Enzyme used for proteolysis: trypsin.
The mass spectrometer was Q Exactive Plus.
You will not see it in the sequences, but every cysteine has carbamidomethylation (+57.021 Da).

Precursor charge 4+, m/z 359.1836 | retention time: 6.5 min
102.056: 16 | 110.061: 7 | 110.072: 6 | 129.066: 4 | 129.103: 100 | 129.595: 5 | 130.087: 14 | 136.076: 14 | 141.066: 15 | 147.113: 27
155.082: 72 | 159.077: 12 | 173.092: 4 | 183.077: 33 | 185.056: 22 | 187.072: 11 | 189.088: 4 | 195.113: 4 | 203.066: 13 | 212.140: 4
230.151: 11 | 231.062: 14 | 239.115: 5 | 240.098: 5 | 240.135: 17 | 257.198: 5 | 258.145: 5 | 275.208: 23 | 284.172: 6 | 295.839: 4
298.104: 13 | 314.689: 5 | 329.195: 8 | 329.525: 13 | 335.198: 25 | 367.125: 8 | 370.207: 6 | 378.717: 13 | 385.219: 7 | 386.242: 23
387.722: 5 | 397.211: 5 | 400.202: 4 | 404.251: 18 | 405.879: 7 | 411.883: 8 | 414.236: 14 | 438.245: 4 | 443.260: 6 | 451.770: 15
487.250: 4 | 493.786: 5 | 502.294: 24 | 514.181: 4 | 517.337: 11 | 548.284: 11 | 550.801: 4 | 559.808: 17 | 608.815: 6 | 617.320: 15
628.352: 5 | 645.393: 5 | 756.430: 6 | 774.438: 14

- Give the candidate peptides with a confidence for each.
  EADDTKEQIEKK 99%

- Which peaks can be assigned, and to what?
  * 129.103 = y_1-H2O
* 183.077 = b_2-H2O
* 147.113 = y_1
* 335.198 = y_8+++
* 502.294 = y_8++
* 275.208 = y_2
* 386.242 = y_3-H2O
* 404.251 = y_3
* 240.135 = int. KE-H2O
* 559.808 = y_9++
* 102.056 = a_1
* 617.320 = y_10++
* 451.770 = y_7++
* 774.438 = y_6
* 231.062 = int. DD
* 130.087 = y_1-NH3
* 378.717 = y_6-H2O++
* 298.104 = b_3-H2O
* 203.066 = int. DD-CO
* 159.077 = int. AD-CO
* 187.072 = int. AD
* 230.151 = int. TK
* 517.337 = y_4
* 411.883 = y_10+++
* 443.260 = y_7-NH3++
* 756.430 = y_6-H2O
* 258.145 = int. KE
* 645.393 = y_5
* 387.722 = y_6++
* 129.595 = y_2-NH3++
* 314.689 = y_5-NH3++
* 257.198 = y_2-H2O
* 173.092 = a_2
* 514.181 = b_5-H2O
* 212.140 = int. TK-H2O
* 550.801 = y_9-H2O++
* 487.250 = int. TKEQ